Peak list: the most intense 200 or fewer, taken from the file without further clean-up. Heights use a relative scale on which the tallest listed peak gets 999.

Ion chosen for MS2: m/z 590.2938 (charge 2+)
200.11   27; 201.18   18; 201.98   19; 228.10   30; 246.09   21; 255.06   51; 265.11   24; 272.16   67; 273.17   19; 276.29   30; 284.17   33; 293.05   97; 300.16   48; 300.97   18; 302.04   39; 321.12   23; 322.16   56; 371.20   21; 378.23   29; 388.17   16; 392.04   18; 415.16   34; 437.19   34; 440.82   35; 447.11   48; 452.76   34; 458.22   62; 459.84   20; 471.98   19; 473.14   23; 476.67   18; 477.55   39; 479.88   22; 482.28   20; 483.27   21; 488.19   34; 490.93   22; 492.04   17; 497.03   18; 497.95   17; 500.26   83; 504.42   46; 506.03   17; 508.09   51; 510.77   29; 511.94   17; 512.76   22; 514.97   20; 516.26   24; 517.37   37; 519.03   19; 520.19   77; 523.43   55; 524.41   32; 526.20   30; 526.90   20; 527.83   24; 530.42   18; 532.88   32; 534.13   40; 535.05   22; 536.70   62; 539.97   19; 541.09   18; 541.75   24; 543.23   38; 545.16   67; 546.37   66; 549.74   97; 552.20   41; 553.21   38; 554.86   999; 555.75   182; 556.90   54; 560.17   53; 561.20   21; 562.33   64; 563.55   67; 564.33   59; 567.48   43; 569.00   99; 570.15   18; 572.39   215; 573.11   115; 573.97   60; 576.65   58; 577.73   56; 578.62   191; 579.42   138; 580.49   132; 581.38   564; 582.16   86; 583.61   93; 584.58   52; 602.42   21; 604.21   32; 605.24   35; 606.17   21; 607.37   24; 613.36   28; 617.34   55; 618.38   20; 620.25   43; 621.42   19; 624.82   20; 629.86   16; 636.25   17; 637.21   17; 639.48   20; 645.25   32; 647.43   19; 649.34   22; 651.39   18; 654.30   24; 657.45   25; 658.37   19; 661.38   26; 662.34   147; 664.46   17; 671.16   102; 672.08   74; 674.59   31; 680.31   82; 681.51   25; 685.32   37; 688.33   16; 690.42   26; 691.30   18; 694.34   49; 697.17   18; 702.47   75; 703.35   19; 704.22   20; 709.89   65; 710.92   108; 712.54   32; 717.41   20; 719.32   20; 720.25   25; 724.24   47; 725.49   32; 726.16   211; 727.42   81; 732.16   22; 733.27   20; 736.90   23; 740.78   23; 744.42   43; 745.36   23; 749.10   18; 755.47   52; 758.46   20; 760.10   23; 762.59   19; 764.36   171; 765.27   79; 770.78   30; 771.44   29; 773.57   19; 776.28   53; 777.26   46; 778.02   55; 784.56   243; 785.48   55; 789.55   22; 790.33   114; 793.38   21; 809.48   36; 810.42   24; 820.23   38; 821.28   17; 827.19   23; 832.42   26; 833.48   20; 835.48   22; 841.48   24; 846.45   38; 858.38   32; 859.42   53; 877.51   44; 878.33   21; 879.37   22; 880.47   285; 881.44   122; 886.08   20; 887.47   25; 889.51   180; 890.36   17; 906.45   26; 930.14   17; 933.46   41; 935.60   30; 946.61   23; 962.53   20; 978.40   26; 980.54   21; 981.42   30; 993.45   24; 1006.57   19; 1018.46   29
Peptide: WLAETAADFR
Probability: 99%
Modified residues: none | Molecular formula: C54H78N14O16 | Calculated monoisotopic mass: 1178.5720 Da | Error: +0.9 ppm | Bonds covered: 5 of 9 | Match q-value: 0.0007
Peak assignments:
300.16	b2
322.16	y2
371.20	b3
437.19	y3
482.28	b4-18
500.26	b4
581.38	precursor-18(2+)
662.34	y6-18
680.31	y6
858.38	b8
880.47	y8
881.44	y8 isotope

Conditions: Protease used: trypsin. Note that fragmentation was by CID. Fragments were measured at unit resolution, so match them within 0.5 m/z.